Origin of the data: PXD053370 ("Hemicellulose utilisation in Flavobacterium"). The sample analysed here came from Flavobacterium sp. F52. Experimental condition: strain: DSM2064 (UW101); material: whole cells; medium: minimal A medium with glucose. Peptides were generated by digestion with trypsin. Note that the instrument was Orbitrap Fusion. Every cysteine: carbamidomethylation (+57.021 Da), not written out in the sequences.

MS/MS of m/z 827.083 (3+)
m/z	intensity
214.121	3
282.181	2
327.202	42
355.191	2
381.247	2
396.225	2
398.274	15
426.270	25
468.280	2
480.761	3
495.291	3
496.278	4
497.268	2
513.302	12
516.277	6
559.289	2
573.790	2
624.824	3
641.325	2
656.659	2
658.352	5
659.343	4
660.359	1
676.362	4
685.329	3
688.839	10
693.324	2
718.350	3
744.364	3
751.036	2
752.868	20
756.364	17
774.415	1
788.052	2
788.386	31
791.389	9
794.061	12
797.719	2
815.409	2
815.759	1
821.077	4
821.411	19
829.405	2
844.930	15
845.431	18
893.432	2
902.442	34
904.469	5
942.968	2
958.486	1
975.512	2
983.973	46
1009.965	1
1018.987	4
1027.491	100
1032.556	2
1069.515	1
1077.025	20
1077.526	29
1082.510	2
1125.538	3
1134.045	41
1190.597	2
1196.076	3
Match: VLNVSYDLAQETDASGRPSTVTR
Confidence: secure, 99%
Elemental formula: C104H171N31O39; Calculated monoisotopic mass: 2478.2350 Da; Intensity explained: 90%; Precursor neutral mass: 2478.227 Da; Order not shown by the fragments: E11-T12, S15-R17, P18-R23
Assignments: 660.359 y6+, 480.761 y9++, 516.277 y10++, 573.790 y11++, 688.839 y13++, 752.868 y14++, 788.386 y15++, 844.930 y16++, 902.442 y17++, 983.973 y18++, 1027.491 y19++, 1077.025 y20++, 718.350 y20+++, 1134.045 y21++, 756.364 y21+++, 1190.597 y22++, 794.061 y22+++, 327.202 b3+, 426.270 b4+, 513.302 b5+, 676.362 b6+, 791.389 b7+, 904.469 b8+, 975.512 b9+, 893.432 y17-H2O++, 1125.538 y21-NH3++, 495.291 b5-H2O+, 496.278 b5-NH3+, 658.352 b6-H2O+, 659.343 b6-NH3+, 958.486 b9-NH3+, 398.274 a4+, 821.077 precursor-H2O+++, 821.411 precursor-NH3+++, 845.431 y16++ iso1, 1077.526 y20++ iso1